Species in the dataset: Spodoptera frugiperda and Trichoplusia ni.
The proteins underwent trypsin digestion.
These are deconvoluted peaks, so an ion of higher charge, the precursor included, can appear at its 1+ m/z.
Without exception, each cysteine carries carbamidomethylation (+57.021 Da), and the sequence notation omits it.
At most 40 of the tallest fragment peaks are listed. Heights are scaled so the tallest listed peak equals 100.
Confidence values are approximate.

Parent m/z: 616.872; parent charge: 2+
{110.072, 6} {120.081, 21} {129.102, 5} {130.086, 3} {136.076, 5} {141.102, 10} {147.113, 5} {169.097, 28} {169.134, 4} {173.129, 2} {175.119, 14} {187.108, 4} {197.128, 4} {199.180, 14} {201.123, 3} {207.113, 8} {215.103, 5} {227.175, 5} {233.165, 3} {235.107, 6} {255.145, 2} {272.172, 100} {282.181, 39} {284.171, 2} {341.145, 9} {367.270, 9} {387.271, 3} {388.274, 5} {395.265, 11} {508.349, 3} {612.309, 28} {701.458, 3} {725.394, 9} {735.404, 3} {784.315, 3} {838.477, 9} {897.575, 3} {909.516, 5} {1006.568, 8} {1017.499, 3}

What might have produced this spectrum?
LLPALLPQDPR 0.99

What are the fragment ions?
272.172 -> y2 | 282.181 -> int. LPA | 169.097 -> int. PA | 612.309 -> y5 | 199.180 -> a2 | 175.119 -> y1 | 395.265 -> b4 | 141.102 -> int. PA-CO | 341.145 -> int. PQD | 367.270 -> a4 | 838.477 -> y7 | 725.394 -> y6 | 1006.568 -> y9 | 909.516 -> y8 | 227.175 -> b2 | 508.349 -> b5 | 255.145 -> y2-NH3

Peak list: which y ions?
y1, y2, y5, y6, y7, y8 and y9.

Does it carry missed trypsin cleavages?
No, none.